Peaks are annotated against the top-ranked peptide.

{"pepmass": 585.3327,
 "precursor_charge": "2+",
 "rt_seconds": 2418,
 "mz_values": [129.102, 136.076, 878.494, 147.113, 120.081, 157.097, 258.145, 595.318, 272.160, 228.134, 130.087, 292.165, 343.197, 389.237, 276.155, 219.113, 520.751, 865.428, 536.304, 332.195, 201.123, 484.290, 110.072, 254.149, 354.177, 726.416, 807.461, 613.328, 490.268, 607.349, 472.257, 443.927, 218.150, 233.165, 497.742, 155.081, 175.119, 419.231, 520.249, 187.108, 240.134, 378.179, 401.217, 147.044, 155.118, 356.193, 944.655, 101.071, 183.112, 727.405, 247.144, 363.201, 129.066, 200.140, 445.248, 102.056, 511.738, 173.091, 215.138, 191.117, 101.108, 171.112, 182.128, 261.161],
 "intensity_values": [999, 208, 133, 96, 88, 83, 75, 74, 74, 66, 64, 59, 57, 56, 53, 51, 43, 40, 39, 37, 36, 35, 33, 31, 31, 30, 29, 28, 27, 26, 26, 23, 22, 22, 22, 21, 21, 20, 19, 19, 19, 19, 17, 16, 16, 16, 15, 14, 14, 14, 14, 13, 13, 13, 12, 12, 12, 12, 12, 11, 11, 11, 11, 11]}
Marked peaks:
129.102	y1-H2O
136.076	imm. Y
878.494	y8
147.113	y1
120.081	imm. F
258.145	y2-H2O
272.160	int ASI
130.087	y1-NH3
292.165	b2
343.197	int ASIA
389.237	y3
276.155	y2
536.304	y4
332.195	int IAF
254.149	int ASI-H2O
807.461	y7
607.349	y5
419.231	int SIAF
363.201	b3
102.056	imm. E
101.108	imm. K
First choice: YKASIAFIEK - 99%
Mods: none
Formula: C56H88N12O15
Monoisotopic mass: 1168.6492 Da
Share of listed intensity explained: 67%
Bond coverage: 7 of 9
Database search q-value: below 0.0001
Residues the ladder does not order: Y1-K2, S4-I5

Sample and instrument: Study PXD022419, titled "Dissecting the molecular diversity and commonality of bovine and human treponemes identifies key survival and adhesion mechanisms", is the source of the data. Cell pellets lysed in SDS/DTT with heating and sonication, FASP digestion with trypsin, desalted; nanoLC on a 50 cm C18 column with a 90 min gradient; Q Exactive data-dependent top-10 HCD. Recorded for this sample: material: cell pellet. Enzymatic digestion was performed using trypsin. Recorded on Q Exactive.